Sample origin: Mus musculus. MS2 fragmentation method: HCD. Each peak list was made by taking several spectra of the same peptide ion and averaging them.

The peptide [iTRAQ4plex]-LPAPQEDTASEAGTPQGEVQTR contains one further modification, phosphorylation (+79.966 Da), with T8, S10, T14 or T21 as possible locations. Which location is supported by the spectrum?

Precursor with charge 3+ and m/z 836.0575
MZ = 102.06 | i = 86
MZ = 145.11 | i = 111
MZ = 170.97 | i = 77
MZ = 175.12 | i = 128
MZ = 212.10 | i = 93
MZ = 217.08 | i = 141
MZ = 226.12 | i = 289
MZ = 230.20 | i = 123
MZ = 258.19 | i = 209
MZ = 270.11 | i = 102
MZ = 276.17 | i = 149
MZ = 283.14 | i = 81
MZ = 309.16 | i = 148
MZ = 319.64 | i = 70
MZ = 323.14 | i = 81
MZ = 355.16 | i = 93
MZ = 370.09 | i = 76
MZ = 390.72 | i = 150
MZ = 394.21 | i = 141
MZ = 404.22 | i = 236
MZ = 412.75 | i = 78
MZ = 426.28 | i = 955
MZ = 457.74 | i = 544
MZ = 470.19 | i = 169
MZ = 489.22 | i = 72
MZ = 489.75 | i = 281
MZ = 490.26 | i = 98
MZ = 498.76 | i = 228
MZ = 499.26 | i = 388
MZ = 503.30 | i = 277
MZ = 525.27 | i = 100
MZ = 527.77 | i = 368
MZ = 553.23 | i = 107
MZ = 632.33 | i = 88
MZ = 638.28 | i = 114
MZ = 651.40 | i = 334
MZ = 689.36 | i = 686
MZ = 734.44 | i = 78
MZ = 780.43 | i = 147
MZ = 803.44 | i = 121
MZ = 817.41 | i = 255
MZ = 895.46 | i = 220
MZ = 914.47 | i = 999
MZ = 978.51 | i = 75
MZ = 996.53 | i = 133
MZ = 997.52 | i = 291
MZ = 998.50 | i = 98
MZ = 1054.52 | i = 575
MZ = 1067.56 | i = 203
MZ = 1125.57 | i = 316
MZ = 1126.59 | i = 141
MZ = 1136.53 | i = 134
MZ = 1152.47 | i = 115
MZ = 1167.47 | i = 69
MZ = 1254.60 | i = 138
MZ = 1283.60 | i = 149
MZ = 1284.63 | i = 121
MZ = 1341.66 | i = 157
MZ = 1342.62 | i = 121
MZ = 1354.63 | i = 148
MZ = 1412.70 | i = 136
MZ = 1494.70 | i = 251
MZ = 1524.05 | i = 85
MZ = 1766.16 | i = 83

Modification at T14 explains y10 at 1152.47, b11 at 1283.60 and b12 at 1354.63; modification at S10 does not. Localization to T14 is in line with b9 at 1067.56, b11 at 1283.60 and b12 at 1354.63; localization to T8 is not. A fit to y8++ at 457.74, y6 at 689.36 and y8 at 914.47 is obtained with T14 and not with T21. The modification is on T14: [iTRAQ4plex]-LPAPQEDTASEAGT[Phospho]PQGEVQTR.

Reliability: 99%
Peak identities:
m/z 102.06: imm E
m/z 145.11: tag ion
m/z 175.12: y1
m/z 217.08: internal-DT
m/z 226.12: internal-PQ
m/z 230.20: a1
m/z 258.19: b1
m/z 276.17: y2
m/z 283.14: internal-PQG
m/z 355.16: internal-PQE
m/z 394.21: internal-PAPQ
m/z 404.22: y3
m/z 426.28: b3
m/z 457.74: y8++
m/z 470.19: internal-PQED
m/z 499.26: y9-H3PO4++
m/z 503.30: y4
m/z 527.77: y10-H3PO4++
m/z 632.33: y5
m/z 638.28: internal-PAPQED
m/z 651.40: b5
m/z 689.36: y6
m/z 780.43: b6
m/z 817.41: y7
m/z 895.46: b7
m/z 914.47: y8
m/z 978.51: b8-H2O
m/z 996.53: b8
m/z 997.52: y9-H3PO4
m/z 1054.52: y10-H3PO4
m/z 1067.56: b9
m/z 1125.57: y11-H3PO4
m/z 1152.47: y10
m/z 1254.60: y12-H3PO4
m/z 1283.60: b11
m/z 1341.66: y13-H3PO4
m/z 1354.63: b12
m/z 1412.70: y14-H3PO4
m/z 1494.70: b14-H3PO4